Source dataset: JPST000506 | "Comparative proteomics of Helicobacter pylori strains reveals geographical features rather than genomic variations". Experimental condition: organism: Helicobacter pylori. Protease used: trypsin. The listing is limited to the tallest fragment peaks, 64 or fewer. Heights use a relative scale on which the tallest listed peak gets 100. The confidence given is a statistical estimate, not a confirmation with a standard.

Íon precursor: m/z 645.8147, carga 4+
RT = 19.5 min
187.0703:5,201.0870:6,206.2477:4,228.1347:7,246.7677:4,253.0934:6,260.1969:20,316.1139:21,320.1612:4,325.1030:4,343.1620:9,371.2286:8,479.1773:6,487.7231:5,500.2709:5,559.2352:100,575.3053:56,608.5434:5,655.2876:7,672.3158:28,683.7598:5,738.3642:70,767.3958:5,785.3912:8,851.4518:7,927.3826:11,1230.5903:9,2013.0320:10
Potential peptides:
  (cam)-LGDTDLIAEVEHDYTIYGEELK, probability 40%
Assignments: b5 at 559.2352; y6 at 738.3642; y5 at 575.3053; b6 at 672.3158; internal GEE at 316.1139; y2 at 260.1969; b3 at 343.1620; y10 at 1230.5903; y3-H2O at 371.2286; b2 at 228.1347; y7 at 851.4518; internal AE at 201.0870; internal YGEE at 479.1773; internal HD at 253.0934; y4-H2O at 500.2709; internal GE at 187.0703; b7-H2O at 767.3958